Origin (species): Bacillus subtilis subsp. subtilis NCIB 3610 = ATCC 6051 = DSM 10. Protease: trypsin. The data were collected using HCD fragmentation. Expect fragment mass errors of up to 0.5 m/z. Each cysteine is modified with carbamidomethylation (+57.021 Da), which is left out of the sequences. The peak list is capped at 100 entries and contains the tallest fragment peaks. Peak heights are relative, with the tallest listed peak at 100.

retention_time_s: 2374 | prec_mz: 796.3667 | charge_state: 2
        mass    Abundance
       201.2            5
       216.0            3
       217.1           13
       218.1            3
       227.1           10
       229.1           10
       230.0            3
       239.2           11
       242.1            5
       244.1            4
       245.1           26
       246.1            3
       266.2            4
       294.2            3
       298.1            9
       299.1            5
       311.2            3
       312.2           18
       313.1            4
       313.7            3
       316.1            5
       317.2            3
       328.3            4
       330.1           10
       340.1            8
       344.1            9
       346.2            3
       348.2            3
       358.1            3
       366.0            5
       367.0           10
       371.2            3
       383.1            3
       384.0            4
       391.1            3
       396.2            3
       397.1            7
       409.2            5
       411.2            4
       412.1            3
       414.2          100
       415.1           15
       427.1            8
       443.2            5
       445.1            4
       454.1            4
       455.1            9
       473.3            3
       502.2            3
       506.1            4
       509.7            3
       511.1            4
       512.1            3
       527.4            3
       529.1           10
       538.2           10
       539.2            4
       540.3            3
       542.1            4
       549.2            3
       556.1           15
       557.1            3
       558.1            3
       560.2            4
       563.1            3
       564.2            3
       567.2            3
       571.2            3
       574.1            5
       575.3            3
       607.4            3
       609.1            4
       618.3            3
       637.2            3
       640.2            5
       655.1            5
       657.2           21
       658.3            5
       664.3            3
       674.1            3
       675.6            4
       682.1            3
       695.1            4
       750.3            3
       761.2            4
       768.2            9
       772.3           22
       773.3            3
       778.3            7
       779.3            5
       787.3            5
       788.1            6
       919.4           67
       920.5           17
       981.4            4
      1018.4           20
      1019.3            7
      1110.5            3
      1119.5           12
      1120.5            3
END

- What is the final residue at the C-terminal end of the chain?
  Arginine (R).

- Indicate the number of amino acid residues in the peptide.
  The peptide has 14 residues.

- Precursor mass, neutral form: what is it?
  Neutral mass = 2 × (m/z − 1.00728) = 1590.719 Da.

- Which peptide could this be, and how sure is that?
  1) EDIDTVFDQDPAAR 99%

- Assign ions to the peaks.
  246.1: y2, 414.2: y4, 529.1: y5, 657.2: y6, 772.3: y7, 919.4: y8, 1018.4: y9, 1119.5: y10, 245.1: b2, 358.1: b3, 574.1: b5, 229.1: y2-17, 397.1: y4-17, 640.2: y6-17, 227.1: b2-18, 340.1: b3-18, 455.1: b4-18, 556.1: b5-18, 655.1: b6-18, 217.1: a2, 330.1: a3, 445.1: a4, 415.1: y4 13C, 557.1: b5-18 13C, 658.3: y6 13C, 773.3: y7 13C, 920.5: y8 13C, 1019.3: y9 13C, 1120.5: y10 13C

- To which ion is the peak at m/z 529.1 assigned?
  Identity of m/z 529.1: y5 - the last 5 residues (DPAAR), charge 1+.

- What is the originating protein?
  Serine acetyltransferase (cysE, Q06750), residues 8 to 21.